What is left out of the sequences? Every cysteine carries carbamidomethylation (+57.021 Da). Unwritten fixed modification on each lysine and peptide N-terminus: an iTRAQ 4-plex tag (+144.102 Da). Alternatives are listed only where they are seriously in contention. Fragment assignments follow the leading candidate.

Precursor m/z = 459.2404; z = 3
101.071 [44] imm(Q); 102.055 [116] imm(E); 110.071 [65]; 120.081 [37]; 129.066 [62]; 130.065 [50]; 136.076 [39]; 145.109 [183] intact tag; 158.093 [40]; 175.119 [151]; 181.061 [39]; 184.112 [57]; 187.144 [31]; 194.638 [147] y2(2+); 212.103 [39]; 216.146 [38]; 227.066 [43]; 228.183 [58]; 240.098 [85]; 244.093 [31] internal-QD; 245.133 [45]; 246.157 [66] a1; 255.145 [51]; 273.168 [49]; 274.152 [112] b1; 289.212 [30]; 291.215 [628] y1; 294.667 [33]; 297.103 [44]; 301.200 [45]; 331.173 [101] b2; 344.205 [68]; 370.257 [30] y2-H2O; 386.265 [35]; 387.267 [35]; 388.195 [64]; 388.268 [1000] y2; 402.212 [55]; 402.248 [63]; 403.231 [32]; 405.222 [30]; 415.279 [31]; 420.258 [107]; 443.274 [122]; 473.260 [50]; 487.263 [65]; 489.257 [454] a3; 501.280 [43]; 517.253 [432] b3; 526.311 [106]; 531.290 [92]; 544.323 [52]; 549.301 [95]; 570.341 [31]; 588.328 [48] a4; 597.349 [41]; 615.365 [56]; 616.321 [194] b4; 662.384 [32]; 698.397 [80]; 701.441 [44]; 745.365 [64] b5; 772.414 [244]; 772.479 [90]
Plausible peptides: {"EGWVEQDPK": "99%"}
Theoretical neutral mass: 1374.7023 Da
Share of listed intensity explained: 56%
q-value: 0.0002
Measured neutral mass: 1374.699 Da
Order not shown by the fragments: Q6-D7

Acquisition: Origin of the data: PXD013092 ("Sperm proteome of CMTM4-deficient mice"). Organism of origin: Mus musculus. The sample: material: sperm; itraq mix: Cmtm4 knockout and wild type. Proteolytic enzyme: trypsin. Instrument | Q Exactive.